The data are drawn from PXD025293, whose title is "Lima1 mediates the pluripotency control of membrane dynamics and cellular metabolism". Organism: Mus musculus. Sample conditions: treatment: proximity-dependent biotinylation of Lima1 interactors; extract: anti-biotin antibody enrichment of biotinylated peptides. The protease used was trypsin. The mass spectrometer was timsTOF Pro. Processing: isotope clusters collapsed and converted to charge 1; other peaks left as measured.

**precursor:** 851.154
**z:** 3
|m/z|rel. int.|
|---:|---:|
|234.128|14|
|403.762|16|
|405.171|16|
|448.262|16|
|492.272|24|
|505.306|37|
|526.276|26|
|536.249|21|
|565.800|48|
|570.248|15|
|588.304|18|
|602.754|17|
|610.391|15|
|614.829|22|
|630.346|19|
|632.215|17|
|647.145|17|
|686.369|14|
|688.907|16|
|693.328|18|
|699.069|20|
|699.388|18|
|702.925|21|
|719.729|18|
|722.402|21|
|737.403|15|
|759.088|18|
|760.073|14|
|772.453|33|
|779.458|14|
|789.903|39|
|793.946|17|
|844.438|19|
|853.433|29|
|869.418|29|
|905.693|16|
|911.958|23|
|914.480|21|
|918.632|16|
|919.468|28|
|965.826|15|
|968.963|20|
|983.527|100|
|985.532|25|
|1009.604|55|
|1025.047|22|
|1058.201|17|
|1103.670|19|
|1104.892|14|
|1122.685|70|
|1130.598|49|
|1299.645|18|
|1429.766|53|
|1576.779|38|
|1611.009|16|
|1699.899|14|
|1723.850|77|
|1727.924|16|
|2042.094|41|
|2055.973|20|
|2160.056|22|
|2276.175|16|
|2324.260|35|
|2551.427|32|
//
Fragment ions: b8-H2O++ (403.762), y8++ (492.272), b10++ (505.306), y9++ (565.800), b6 (610.391), b13-NH3++ (702.925), y8 (983.527), b10 (1009.604), b11 (1122.685), y9 (1130.598), y10-NH3 (1299.645), y11 (1429.766), y14 (1727.924), b18 (2042.094), y20 (2324.260), parent (2551.427)
Candidate sequences:
1. KVPAITLTANIIWFPDNFLIHK	90%
Mods: none
Formula: C124H191N29O29
Calculated mass: 2550.4363 Da
Backbone bonds with an ion: 8 of 21
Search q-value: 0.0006
Protein: WASH complex subunit 4 (Washc4, Q3UMB9)
Taxon: Mus musculus
Precursor neutral mass: 2550.440 Da